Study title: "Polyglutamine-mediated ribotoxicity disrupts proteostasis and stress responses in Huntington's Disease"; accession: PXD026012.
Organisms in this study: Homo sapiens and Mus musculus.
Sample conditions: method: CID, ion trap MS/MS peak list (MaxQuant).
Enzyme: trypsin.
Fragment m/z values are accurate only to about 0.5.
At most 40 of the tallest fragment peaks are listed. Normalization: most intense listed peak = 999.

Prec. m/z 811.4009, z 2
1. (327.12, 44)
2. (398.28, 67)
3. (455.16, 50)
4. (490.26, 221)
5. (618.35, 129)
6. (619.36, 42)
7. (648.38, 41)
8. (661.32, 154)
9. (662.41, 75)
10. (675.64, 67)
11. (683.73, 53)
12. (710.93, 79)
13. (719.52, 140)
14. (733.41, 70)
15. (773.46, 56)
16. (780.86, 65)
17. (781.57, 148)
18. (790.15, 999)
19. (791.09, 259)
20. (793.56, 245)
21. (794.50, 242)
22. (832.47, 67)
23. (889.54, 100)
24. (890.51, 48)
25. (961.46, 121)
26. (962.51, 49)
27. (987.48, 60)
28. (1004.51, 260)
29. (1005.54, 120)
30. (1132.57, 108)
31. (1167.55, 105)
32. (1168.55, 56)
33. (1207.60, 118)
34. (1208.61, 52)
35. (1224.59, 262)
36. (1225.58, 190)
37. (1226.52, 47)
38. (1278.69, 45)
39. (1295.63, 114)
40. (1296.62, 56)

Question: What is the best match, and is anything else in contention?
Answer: ALAAAGYDVEK[Carbamyl]NNSR (highly likely)

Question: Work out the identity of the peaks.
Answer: 490.26 y4; 661.32 y5; 889.54 y7; 1004.51 y8; 1167.55 y9; 1224.59 y10; 1295.63 y11; 648.38 y11^2; 719.52 y13^2; 327.12 b4; 398.28 b5; 455.16 b6; 618.35 b7; 733.41 b8; 832.47 b9; 961.46 b10; 1132.57 b11; 773.46 y6-NH3; 987.48 y8-NH3; 1207.60 y10-NH3; 1278.69 y11-NH3; 619.36 b7 13C; 662.41 y5 13C; 890.51 y7 13C; 962.51 b10 13C; 1005.54 y8 13C; 1168.55 y9 13C; 1208.61 y10-NH3 13C; 1225.58 y10 13C; 1296.62 y11 13C